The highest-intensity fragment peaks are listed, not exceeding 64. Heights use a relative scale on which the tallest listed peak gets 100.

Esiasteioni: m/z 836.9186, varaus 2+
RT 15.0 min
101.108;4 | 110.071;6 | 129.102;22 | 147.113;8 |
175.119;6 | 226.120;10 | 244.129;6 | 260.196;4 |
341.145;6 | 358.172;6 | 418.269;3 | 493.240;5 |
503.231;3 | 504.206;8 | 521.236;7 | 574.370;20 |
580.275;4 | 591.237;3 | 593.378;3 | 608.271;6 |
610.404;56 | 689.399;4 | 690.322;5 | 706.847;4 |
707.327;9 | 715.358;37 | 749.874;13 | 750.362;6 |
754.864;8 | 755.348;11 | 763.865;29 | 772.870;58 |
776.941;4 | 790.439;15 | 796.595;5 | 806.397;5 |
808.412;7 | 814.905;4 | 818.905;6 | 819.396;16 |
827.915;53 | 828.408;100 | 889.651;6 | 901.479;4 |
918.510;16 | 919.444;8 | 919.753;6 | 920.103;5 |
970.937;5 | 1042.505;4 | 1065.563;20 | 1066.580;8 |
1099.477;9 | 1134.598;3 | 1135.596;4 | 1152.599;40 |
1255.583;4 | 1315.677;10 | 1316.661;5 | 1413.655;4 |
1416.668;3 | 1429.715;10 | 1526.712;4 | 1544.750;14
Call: KDNYSFQTDRGTLK
Confidence: confident, 99%
Not ruled out: n/a
Modified residues: none; Molecular formula: C72H113N21O25; Calculated mass: 1671.8216 Da; Bonds covered: 12 of 13; Protein: Peptidase M16 domain protein (Amuc_0576, B2UPD6); Position in protein: 230-243; Measured neutral mass: 1671.823 Da; Order not shown by the fragments: G11-T12
Marked peaks:
prec-NH3²⁺	828.408
y(13)²⁺	772.870
prec-H2O²⁺	827.915
y(10)	1152.599
y(12)²⁺	715.358
b(13)²⁺	763.865
y(1)-H2O	129.102
y(5)	574.370
y(9)	1065.563
y(8)	918.510
y(7)	790.439
y(13)	1544.750
b(6)	755.348
y(12)	1429.715
y(11)	1315.677
b(2)-H2O	226.120
b(12)²⁺	707.327
b(9)	1099.477
b(13)-H2O²⁺	754.864
y(1)	147.113
b(4)-NH3	504.206
b(4)	521.236
b(2)	244.129
b(3)-NH3	341.145
b(5)	608.271
b(3)	358.172
a(4)	493.240
y(6)	689.399
a(5)	580.275
y(12)-NH3²⁺	706.847
a(1)	101.108
b(12)	1413.655
b(13)	1526.712
y(8)-NH3	901.479
y(10)-NH3	1135.596
b(10)	1255.583
y(2)	260.196
y(4)	418.269
b(5)-NH3	591.237
y(10)-H2O	1134.598
b(4)-H2O	503.231

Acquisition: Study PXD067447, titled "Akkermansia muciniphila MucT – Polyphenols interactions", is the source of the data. Material from Akkermansia muciniphila ATCC BAA-835 was analysed. Experimental condition: strain: MucT (ATCC BAA-835); material: cells; medium: basal medium; treatment: vehicle control; time: 12 h. enzyme=trypsin. Recorded with HCD fragmentation (instrument: Orbitrap Exploris 480).